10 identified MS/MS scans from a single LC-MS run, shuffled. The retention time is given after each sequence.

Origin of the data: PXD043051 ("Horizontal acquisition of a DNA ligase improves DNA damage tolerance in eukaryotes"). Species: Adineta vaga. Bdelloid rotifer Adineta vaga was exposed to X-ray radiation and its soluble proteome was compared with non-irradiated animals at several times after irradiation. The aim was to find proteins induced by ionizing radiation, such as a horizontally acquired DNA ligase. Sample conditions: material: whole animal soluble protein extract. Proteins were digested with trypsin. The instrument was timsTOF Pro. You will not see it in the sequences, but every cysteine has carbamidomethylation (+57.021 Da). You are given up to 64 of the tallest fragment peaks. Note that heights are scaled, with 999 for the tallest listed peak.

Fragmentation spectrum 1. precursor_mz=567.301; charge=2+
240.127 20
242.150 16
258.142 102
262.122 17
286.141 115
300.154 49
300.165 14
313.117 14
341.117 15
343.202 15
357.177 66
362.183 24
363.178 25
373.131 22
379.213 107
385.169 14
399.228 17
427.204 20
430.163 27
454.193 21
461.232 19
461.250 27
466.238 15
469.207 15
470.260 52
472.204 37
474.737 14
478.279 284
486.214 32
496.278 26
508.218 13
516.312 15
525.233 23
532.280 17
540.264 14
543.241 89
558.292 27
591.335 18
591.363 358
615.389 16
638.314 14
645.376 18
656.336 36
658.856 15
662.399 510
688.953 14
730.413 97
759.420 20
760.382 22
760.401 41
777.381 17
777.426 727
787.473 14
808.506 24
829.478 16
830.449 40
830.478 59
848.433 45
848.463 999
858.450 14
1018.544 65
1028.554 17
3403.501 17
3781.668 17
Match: DGLADAIVFGR
Probability correct: 99%
Assignments: 242.150 -> int(GLA), 258.142 -> a3, 286.141 -> b3, 300.154 -> int(LAD), 357.177 -> b4, 362.183 -> y3-NH3, 379.213 -> y3, 454.193 -> b5-H2O, 461.250 -> y4-NH3, 472.204 -> b5, 478.279 -> y4, 525.233 -> b6-H2O, 543.241 -> b6, 558.292 -> p-H2O++, 591.363 -> y5, 638.314 -> b7-H2O, 645.376 -> y6-NH3, 662.399 -> y6, 759.420 -> y7-H2O, 760.401 -> y7-NH3, 777.426 -> y7, 830.449 -> y8-H2O, 848.463 -> y8
RT: 71.5 min

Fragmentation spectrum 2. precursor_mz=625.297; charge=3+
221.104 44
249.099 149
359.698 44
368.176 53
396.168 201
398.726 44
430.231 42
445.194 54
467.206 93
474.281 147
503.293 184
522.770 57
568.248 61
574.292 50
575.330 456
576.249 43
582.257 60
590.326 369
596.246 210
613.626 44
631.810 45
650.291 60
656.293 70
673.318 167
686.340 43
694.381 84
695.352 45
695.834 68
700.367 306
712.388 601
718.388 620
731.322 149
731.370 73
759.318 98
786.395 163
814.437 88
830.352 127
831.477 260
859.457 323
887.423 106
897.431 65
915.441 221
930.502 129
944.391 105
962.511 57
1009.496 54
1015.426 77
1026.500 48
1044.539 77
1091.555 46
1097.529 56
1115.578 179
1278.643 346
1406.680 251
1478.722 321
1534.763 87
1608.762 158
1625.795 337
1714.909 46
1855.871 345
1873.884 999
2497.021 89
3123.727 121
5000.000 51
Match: [Gln->pyro-Glu]-QHFAEYANAFHTWLR
Probability correct: 99%
Assignments: 221.104 -> a2, 249.099 -> b2, 368.176 -> a3, 396.168 -> b3, 430.231 -> y6++, 467.206 -> b4, 474.281 -> y3, 522.770 -> y8++, 575.330 -> y4, 596.246 -> b5, 650.291 -> b11++, 694.381 -> y5-H2O, 695.352 -> y5-NH3, 695.834 -> y11-NH3++, 712.388 -> y5, 731.322 -> a6, 759.318 -> b6, 830.352 -> b7, 859.457 -> y6, 930.502 -> y7, 944.391 -> b8, 1015.426 -> b9, 1044.539 -> y8, 1115.578 -> y9, 1278.643 -> y10, 1478.722 -> y12, 1608.762 -> y13-NH3, 1625.795 -> y13, 1873.884 -> p
RT: 73.4 min

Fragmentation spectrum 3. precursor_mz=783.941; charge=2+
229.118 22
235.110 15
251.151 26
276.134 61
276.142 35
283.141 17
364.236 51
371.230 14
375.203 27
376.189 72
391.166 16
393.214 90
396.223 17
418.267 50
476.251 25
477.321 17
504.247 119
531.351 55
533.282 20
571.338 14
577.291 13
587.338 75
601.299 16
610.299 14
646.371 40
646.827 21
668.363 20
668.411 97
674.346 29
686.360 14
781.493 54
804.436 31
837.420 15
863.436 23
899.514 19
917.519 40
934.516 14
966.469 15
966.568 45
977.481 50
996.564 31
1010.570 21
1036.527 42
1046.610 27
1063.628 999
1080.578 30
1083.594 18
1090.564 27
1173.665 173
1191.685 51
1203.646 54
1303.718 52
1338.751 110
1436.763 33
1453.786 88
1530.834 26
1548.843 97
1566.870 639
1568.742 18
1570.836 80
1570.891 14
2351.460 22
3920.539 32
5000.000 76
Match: LDFQPGQLHLGTLK
Probability correct: 99%
Assignments: 229.118 -> b2, 251.151 -> int(LH), 276.134 -> int(FQ), 283.141 -> int(QPG), 364.236 -> int(LHL), 376.189 -> b3, 396.223 -> int(PGQL), 418.267 -> y4, 476.251 -> a4, 504.247 -> b4, 531.351 -> y5, 533.282 -> int(PGQLH), 587.338 -> y11-H2O++, 601.299 -> b5, 646.371 -> int(PGQLHL), 668.411 -> y6, 781.493 -> y7, 966.568 -> y9, 1036.527 -> b9, 1046.610 -> y10-NH3, 1063.628 -> y10, 1173.665 -> y11-H2O, 1191.685 -> y11, 1338.751 -> y12, 1436.763 -> y13-NH3, 1453.786 -> y13, 1566.870 -> p
RT: 62.0 min

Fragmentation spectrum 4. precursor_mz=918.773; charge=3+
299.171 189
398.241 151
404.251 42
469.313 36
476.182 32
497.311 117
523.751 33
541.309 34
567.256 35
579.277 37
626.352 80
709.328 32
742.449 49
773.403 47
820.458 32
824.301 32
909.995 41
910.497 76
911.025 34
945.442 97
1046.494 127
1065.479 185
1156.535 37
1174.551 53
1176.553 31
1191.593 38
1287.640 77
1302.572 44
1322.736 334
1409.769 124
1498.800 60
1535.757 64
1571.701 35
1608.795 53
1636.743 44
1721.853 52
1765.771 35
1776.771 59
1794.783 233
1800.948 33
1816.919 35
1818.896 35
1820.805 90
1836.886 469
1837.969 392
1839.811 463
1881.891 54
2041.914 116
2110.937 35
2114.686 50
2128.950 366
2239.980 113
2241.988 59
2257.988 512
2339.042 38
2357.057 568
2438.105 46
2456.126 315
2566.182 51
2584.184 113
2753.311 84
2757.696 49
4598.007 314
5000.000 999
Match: GLQVVESCCSVTFLQTGDTMHSVAK
Probability correct: 99%
Assignments: 299.171 -> b3, 398.241 -> b4, 404.251 -> y4, 469.313 -> a5, 476.182 -> int(VESC), 497.311 -> b5, 523.751 -> y10++, 541.309 -> y5, 626.352 -> b6, 773.403 -> y7, 945.442 -> y9, 1046.494 -> y10, 1156.535 -> y11-H2O, 1174.551 -> y11, 1287.640 -> y12, 1302.572 -> b12-H2O, 1535.757 -> y14, 1721.853 -> y16, 1881.891 -> y17, 2041.914 -> y18, 2110.937 -> y19-H2O, 2128.950 -> y19, 2239.980 -> y20-H2O, 2257.988 -> y20, 2339.042 -> y21-H2O, 2357.057 -> y21, 2438.105 -> b22, 2456.126 -> y22, 2566.182 -> y23-H2O, 2584.184 -> y23
RT: 66.0 min

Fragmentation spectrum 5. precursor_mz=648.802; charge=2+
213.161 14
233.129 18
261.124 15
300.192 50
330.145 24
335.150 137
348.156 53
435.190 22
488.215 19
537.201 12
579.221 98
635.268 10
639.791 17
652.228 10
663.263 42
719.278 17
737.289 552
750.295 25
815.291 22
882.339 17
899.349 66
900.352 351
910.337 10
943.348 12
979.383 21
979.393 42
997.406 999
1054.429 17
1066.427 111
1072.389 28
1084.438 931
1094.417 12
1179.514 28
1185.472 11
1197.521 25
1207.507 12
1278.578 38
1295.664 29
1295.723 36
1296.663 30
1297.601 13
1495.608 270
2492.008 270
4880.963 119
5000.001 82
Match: VISPYSAEDCR
Probability correct: 99%
Assignments: 213.161 -> b2, 233.129 -> int(PY-CO), 261.124 -> int(PY), 300.192 -> b3, 330.145 -> int(SPY-H2O), 335.150 -> y2, 348.156 -> int(SPY), 435.190 -> int(SPYS), 579.221 -> y4, 639.791 -> p-H2O++, 663.263 -> int(PYSAED), 719.278 -> y6-H2O, 737.289 -> y6, 882.339 -> y7-H2O, 900.352 -> y7, 979.393 -> y8-H2O, 997.406 -> y8, 1066.427 -> y9-H2O, 1084.438 -> y9, 1179.514 -> y10-H2O, 1197.521 -> y10
RT: 28.0 min

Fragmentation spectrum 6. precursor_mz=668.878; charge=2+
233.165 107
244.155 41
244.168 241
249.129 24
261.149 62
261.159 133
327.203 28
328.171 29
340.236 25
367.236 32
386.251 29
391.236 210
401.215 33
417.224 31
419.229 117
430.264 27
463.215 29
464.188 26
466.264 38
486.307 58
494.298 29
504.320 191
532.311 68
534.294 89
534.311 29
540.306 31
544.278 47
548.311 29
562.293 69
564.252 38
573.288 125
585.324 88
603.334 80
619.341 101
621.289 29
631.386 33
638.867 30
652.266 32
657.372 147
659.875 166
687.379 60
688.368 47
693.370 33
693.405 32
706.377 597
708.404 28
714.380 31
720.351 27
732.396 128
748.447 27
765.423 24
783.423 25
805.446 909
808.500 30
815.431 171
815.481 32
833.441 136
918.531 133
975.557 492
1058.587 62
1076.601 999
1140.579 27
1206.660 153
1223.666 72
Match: LFTGIVSDLFPK
Probability correct: 99%
Assignments: 233.165 -> a2, 244.168 -> y2, 261.159 -> b2, 391.236 -> y3, 401.215 -> b4-H2O, 419.229 -> b4, 486.307 -> y4-H2O, 504.320 -> y4, 532.311 -> b5, 603.334 -> y11-H2O++, 619.341 -> y5, 631.386 -> b6, 659.875 -> p-H2O++, 688.368 -> y6-H2O, 706.377 -> y6, 805.446 -> y7, 815.431 -> b8-H2O, 833.441 -> b8, 918.531 -> y8, 975.557 -> y9, 1058.587 -> y10-H2O, 1076.601 -> y10, 1206.660 -> y11-NH3, 1223.666 -> y11
RT: 85.7 min

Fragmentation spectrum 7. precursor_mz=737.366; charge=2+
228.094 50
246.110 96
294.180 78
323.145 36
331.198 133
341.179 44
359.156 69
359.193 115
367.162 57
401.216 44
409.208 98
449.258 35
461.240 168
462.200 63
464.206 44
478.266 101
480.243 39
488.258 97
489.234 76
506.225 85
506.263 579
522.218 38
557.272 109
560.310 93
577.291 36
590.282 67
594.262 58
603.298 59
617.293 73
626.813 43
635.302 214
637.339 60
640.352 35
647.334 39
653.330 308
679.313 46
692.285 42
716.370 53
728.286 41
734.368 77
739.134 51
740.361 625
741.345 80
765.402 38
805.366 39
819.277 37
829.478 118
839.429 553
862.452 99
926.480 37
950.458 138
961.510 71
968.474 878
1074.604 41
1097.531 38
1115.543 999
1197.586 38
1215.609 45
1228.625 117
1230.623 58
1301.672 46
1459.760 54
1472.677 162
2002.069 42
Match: SSALFEVSFPDFK
Probability correct: 99%
Assignments: 228.094 -> b3-H2O, 246.110 -> b3, 294.180 -> y2, 331.198 -> a4, 341.179 -> b4-H2O, 359.193 -> b4, 409.208 -> y3, 461.240 -> int(ALFE), 478.266 -> a5, 489.234 -> y4-NH3, 506.263 -> b5, 617.293 -> b6-H2O, 635.302 -> b6, 653.330 -> y5, 716.370 -> b7-H2O, 734.368 -> b7, 740.361 -> y6, 839.429 -> y7, 950.458 -> b9-H2O, 968.474 -> b9, 1097.531 -> y9-H2O, 1115.543 -> y9, 1228.625 -> y10
RT: 83.2 min

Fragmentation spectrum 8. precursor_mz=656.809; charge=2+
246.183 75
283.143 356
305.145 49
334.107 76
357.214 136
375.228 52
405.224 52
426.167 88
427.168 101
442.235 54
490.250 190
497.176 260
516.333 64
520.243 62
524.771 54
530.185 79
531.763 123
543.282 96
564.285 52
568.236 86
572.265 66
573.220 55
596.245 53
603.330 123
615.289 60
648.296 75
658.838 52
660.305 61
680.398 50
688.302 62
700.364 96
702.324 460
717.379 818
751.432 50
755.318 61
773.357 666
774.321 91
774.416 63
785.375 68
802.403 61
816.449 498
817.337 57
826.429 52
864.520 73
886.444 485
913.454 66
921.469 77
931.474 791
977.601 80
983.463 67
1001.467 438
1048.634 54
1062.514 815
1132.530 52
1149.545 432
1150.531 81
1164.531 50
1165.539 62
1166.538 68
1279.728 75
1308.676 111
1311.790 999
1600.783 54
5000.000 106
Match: YSMDVNLDEVK
Probability correct: 99%
Assignments: 246.183 -> y2, 334.107 -> int(SMD), 357.214 -> y3-H2O, 375.228 -> y3, 490.250 -> y4, 497.176 -> b4, 531.763 -> y9++, 596.245 -> b5, 603.330 -> y5, 648.296 -> p-NH3++, 700.364 -> y6-NH3, 717.379 -> y6, 816.449 -> y7, 913.454 -> y8-H2O, 931.474 -> y8, 1062.514 -> y9, 1132.530 -> y10-NH3, 1149.545 -> y10
Likely co-fragmented peptide: FYDLASNYYR (2+), giving 426.167 -> b3, 615.289 -> y4, 702.324 -> y5, 773.357 -> y6, 886.444 -> y7, 1001.467 -> y8, 1164.531 -> y9
RT: 51.3 min

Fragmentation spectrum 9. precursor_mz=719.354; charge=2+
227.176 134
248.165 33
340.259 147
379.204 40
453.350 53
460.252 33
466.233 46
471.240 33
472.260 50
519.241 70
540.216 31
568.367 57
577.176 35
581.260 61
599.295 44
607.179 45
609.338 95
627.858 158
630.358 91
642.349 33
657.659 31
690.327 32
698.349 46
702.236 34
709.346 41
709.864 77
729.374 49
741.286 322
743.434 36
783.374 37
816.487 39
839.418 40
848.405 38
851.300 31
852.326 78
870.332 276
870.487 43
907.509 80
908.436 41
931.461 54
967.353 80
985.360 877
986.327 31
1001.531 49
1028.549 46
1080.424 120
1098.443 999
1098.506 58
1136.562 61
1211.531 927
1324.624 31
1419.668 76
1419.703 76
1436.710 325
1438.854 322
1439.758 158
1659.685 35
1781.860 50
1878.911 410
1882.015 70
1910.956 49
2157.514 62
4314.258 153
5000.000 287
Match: LIILDECDSMTK
Probability correct: 99%
Assignments: 227.176 -> b2, 248.165 -> y2, 340.259 -> b3, 379.204 -> y3, 453.350 -> b4, 466.233 -> y4, 568.367 -> b5, 581.260 -> y5, 741.286 -> y6, 852.326 -> y7-H2O, 870.332 -> y7, 967.353 -> y8-H2O, 985.360 -> y8, 1080.424 -> y9-H2O, 1098.443 -> y9, 1211.531 -> y10, 1324.624 -> y11
RT: 56.4 min

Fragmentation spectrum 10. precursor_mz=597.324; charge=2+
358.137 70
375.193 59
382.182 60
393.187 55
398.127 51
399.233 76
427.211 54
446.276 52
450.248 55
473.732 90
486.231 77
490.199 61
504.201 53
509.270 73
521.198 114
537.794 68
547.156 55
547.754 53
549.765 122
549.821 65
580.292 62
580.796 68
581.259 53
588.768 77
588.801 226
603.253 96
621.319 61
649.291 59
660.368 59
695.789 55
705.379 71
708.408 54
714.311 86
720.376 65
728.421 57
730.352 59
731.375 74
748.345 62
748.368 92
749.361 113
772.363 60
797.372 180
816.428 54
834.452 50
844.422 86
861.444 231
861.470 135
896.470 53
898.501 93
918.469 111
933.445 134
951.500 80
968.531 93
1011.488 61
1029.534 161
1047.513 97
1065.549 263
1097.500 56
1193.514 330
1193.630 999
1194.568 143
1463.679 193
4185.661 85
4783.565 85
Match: KNNEYVLWK
Probability correct: 99%
Assignments: 358.137 -> int(NNE), 446.276 -> y3, 486.231 -> b4, 521.198 -> int(NNEY), 588.801 -> p-NH3++, 649.291 -> b5, 708.408 -> y5, 730.352 -> b6-H2O, 748.368 -> b6, 844.422 -> b7-NH3, 861.444 -> b7, 951.500 -> y7, 1029.534 -> b8-H2O, 1047.513 -> b8, 1065.549 -> y8, 1193.630 -> p
RT: 29.4 min